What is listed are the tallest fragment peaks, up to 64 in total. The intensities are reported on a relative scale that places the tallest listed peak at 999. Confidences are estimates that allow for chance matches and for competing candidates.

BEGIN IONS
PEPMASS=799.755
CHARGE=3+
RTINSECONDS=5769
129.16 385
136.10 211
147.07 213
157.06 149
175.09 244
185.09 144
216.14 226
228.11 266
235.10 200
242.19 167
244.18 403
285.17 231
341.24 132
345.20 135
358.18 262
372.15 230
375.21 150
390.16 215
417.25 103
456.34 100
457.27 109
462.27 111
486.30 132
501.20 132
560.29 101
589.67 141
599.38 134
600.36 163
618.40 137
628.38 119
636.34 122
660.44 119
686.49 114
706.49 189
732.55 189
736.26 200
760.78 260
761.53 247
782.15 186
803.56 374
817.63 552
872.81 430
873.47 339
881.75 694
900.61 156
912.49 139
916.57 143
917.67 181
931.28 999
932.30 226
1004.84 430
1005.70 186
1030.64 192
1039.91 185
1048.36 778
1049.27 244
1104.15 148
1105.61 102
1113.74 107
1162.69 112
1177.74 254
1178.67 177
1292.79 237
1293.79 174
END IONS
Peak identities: 244.18 y2, 358.18 y3, 486.30 y4, 599.38 y5, 803.56 y7, 916.57 y8, 1030.64 y9, 1177.74 y10, 589.67 y10 2+, 1292.79 y11, 760.78 y13 2+, 817.63 y14 2+, 881.75 y15 2+, 931.28 y16 2+, 1004.84 y17 2+, 1048.36 y18 2+, 175.09 b2, 390.16 b4, 636.34 b6, 1105.61 b10, 129.16 y1-H2O, 341.24 y3-NH3, 157.06 b2-H2O, 285.17 b3-H2O, 372.15 b4-H2O, 618.40 b6-H2O, 732.55 b13-H2O 2+, 147.07 y1 or a2, 1178.67 y10 M+1, 1293.79 y11 M+1
Putative peptide: SSQSFVQLDLDFNLGFLKNPK (confidence 99%)
PTMs: none | Formula: C110H169N27O33 | Bond coverage: 16 of 20 | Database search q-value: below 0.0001 | From protein: Putative helicase MOV-10 (Mov10, P23249) | Location: 884-904

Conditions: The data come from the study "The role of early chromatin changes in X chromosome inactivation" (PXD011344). Sample origin: Mus musculus. Proteins were proteolysed with trypsin. The fragmentation method was HCD, and the measurements were made on Orbitrap Fusion. Fragments were measured at unit resolution, so match them within 0.5 m/z.